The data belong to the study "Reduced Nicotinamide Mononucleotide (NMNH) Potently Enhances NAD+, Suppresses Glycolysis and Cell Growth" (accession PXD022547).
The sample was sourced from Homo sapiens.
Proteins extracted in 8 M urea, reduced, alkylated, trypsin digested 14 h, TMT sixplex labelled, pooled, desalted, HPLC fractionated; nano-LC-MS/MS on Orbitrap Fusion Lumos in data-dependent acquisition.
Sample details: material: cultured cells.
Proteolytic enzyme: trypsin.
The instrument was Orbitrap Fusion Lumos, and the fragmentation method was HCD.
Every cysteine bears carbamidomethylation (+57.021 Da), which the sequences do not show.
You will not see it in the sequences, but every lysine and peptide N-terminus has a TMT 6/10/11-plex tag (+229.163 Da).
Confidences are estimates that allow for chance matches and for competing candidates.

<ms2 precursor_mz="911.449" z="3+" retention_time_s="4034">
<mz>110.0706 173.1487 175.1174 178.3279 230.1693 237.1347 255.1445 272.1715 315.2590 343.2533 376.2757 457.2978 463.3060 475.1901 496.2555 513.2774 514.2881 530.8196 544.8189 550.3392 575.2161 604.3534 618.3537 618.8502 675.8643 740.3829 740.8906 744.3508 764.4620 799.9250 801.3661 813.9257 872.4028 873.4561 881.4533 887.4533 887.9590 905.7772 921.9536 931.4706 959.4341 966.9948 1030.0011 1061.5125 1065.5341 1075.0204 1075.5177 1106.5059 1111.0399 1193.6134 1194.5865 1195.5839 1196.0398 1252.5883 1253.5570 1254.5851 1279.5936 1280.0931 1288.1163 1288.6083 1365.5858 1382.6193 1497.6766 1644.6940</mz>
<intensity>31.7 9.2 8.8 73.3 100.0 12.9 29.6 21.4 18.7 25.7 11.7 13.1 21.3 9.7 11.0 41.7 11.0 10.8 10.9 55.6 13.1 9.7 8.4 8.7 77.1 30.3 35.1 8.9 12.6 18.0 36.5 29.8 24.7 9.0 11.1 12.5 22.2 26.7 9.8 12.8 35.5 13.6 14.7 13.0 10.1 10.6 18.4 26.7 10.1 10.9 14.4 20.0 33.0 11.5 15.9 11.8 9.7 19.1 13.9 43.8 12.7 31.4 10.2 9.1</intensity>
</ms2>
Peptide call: INNCKFDEFFSAGCAPGSPR
Confidence: confident, 99%
Could also be: none
Calculated mass: 2731.3252 Da
Matched intensity: 59%
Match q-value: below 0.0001
Stretches of unproven order: N3-K5, P16-S18
What each peak is: 230.1693 (cleaved tag) | 675.8643 (b7++) | 513.2774 (y5+) | 801.3661 (y8+) | 959.4341 (y10+) | 740.8906 (b8++ isotope) | 1382.6193 (y13+) | 740.3829 (b8++) | 813.9257 (b9++) | 255.1445 (y2-NH3+) | 1106.5059 (y11+) | 905.7772 (precursor-NH3+++) | 343.2533 (b1+) | 872.4028 (y9+) | 887.9590 (b10++ isotope) | 272.1715 (y2+) | 1280.0931 (b19++ isotope) | 315.2590 (a1+) | 1075.5177 (b14++ isotope) | 1253.5570 (y12+) | 457.2978 (b2+) | 1365.5858 (y13-NH3+) | 887.4533 (b10++) | 496.2555 (y5-NH3+) | 544.8189 (b5++) | 1075.0204 (b14++) | 921.9536 (b11-H2O++) | 1279.5936 (b19++) | 1644.6940 (y15+) | 744.3508 (y7+) | 175.1174 (y1+) | 618.8502 (b6++ isotope) | 618.3537 (b6++)